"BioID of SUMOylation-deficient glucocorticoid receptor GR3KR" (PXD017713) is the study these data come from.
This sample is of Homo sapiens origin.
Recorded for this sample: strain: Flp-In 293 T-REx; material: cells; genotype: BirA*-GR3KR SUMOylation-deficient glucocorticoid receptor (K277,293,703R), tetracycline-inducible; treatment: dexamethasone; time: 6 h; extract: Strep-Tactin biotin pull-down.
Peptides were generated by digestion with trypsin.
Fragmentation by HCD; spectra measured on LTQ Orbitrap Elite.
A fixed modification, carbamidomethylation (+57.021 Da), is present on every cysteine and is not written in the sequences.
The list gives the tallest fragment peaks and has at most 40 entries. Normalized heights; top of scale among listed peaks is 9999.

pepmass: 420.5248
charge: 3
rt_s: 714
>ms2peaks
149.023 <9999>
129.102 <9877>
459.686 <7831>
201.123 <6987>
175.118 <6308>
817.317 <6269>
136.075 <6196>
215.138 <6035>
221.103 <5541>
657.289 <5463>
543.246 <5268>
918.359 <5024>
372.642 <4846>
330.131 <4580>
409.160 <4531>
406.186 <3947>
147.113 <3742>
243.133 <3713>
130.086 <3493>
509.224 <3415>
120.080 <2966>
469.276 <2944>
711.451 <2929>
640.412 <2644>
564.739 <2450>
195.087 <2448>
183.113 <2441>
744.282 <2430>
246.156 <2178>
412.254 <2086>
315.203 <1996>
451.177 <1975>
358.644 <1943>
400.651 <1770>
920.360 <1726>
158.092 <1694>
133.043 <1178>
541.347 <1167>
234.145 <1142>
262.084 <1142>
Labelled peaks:
y1+: 175.118
y2+: 246.156
y3+: 406.186
y4+: 543.246
y5+: 657.289
y6+: 817.317
y6++: 409.160
y7+: 918.359
y7++: 459.686
y8++: 509.224
b2+: 243.133
y1-NH3+: 158.092
y3-NH3++: 195.087
y6-NH3++: 400.651
y7-NH3++: 451.177
y9-H2O++: 564.739
a2+: 215.138
int VT-H2O: 183.113
int VT: 201.123
int TC: 262.084
C(cam) immonium: 133.043
Plausible peptides:
  IEVTCNHCAR (secure)
Elemental formula: C49H82N18O17S2
Intensity explained: 53%
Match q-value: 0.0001
Taxon: Homo sapiens
Order not shown by the fragments: I1-E2